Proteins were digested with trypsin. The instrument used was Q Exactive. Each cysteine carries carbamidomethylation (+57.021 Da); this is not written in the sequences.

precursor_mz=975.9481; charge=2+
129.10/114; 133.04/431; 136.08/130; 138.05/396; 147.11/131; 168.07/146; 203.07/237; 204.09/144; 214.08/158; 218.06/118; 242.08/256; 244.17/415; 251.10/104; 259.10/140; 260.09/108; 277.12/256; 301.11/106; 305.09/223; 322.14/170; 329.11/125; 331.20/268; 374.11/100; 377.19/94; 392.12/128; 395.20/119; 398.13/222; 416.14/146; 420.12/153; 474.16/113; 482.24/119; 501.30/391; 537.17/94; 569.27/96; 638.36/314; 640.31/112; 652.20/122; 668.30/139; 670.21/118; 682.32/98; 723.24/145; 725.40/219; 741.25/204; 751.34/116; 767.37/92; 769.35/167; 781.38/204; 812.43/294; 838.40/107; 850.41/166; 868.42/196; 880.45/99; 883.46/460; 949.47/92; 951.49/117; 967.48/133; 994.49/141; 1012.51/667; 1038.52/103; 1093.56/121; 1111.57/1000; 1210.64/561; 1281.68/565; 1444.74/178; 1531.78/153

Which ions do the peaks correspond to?
y1-H2O (129.10); Imm-C(cam) (133.04); Imm-Y (136.08); y1 (147.11); b2 (203.07); int GC (218.06); b3-H2O (242.08); y2 (244.17); int SY (251.10); b3 (260.09); int SGC (305.09); int SYA (322.14); y3 (331.20); a4 (392.12); int SHGL (395.20); b4 (420.12); y5 (501.30); y6 (638.36); b6-H2O (652.20); b6 (670.21); b7-H2O (723.24); y7 (725.40); b7 (741.25); y8 (812.43); y9 (883.46); y10-H2O (994.49); y10 (1012.51); y11-H2O (1093.56); y11 (1111.57); y12 (1210.64); y13 (1281.68); y14 (1444.74); y15 (1531.78)

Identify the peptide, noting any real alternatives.
DSGCSYAVVEASSHGLSPK (0.99)

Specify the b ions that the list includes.
b2, b3, b4, b6 and b7.

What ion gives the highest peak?
The peak at m/z 1111.57 is assigned to y11, which represents the last 11 residues (VEASSHGLSPK), charge 1+.

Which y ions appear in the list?
y1, y2, y3, y5, y6, y7, y8, y9, y10, y11, y12, y13, y14 and y15.

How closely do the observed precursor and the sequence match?
Taking 975.9467 as the calculated m/z, the error equals +1.4 ppm.